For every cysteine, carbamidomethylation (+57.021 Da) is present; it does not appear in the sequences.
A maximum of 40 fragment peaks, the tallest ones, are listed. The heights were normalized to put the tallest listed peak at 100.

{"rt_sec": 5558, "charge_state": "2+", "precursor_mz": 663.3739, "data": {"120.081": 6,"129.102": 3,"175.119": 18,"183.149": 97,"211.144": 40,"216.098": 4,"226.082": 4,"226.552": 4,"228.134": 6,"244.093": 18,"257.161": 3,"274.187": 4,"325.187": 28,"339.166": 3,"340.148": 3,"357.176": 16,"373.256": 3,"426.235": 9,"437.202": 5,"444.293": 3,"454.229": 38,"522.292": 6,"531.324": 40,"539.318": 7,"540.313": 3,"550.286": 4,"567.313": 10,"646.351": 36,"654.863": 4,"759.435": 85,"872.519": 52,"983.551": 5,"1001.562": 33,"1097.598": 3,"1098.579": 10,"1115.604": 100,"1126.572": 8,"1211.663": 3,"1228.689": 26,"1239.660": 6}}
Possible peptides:
1) PLNEIIDSAVVR (firm)
Molecular formula: C58H100N16O19
Intensity explained: 95%
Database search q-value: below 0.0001
From protein: Flagellin (Ferpe_1849, H9UEF6)
Position in protein: 237-248
Species: Fervidobacterium pennivorans
Cleavage: one end was not made by the enzyme
Order not shown by the fragments: none
Annotated peaks: {"y1": 175.12, "a2": 183.15, "b2": 211.14, "int. NE-CO": 216.10, "int. NE-H2O": 226.08, "int. LN": 228.13, "int. NE": 244.09, "y2-NH3": 257.16, "y2": 274.19, "b3": 325.19, "int. LNE-H2O": 339.17, "int. LNE": 357.18, "y3": 373.26, "a4": 426.24, "b4-NH3": 437.20, "y4": 444.29, "b4": 454.23, "y5": 531.32, "a5": 539.32, "b5-NH3": 550.29, "b5": 567.31, "y6": 646.35, "parent-NH3++": 654.86, "y7": 759.44, "y8": 872.52, "y9-H2O": 983.55, "y9": 1001.56, "y10-H2O": 1097.60, "y10-NH3": 1098.58, "y10": 1115.60, "y11-NH3": 1211.66, "y11": 1228.69}

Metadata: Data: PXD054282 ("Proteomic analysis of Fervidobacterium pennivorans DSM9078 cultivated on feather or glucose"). The sample derives from Fervidobacterium pennivorans DSM 9078. Sample details: strain: DSM 9078; genome: CP003260. The digestion used trypsin. Mass spectrometer used: Orbitrap Exploris 480.